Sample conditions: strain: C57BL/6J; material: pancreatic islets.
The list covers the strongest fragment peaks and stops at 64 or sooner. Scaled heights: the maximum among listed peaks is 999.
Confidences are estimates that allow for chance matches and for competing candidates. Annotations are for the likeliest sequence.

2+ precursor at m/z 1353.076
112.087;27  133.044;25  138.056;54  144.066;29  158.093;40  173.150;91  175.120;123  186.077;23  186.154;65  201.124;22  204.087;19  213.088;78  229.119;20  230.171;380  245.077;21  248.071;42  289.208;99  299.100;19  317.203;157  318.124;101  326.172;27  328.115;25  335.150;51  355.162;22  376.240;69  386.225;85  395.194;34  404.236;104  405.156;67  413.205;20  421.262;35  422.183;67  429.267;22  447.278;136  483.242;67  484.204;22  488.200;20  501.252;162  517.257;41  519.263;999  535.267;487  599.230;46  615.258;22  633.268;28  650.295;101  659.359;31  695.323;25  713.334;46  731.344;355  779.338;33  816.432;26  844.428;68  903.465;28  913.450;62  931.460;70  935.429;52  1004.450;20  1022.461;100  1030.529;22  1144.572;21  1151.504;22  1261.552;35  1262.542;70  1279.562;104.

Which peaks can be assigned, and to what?
175.120 y1 | 335.150 y2 | 422.183 y3 | 535.267 y4 | 650.295 y5 | 779.338 y6 | 935.429 y8 | 1022.461 y9 | 1151.504 y10 | 1279.562 y11 | 317.203 b1 | 404.236 b2 | 519.263 b3 | 731.344 b5 | 844.428 b6 | 931.460 b7 | 1030.529 b8 | 1144.572 b9 | 158.093 y1-NH3 | 318.124 y2-NH3 | 405.156 y3-NH3 | 517.257 y4-H2O | 633.268 y5-NH3 | 1004.450 y9-H2O | 1261.552 y11-H2O | 1262.542 y11-NH3 | 386.225 b2-H2O | 501.252 b3-H2O | 713.334 b5-H2O | 913.450 b7-H2O | 289.208 a1 | 376.240 a2 | 816.432 a6 | 903.465 a7 | 201.124 int. LS | 213.088 int. DP | 229.119 int. DL | 245.077 int. ED | 248.071 int. SC(cam) | 326.172 int. PDL | 328.115 int. DPD | 413.205 int. PDLS | 112.087 immonium R-NH3 | 133.044 immonium C(cam) | 230.171 whole tag

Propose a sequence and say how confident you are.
{"(tmt)-SSDPDLSVNS(ph)DQESGVEDLSC(cam)R": 0.99}

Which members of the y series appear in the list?
y1, y2, y3, y4, y5, y6, y8, y9, y10 and y11.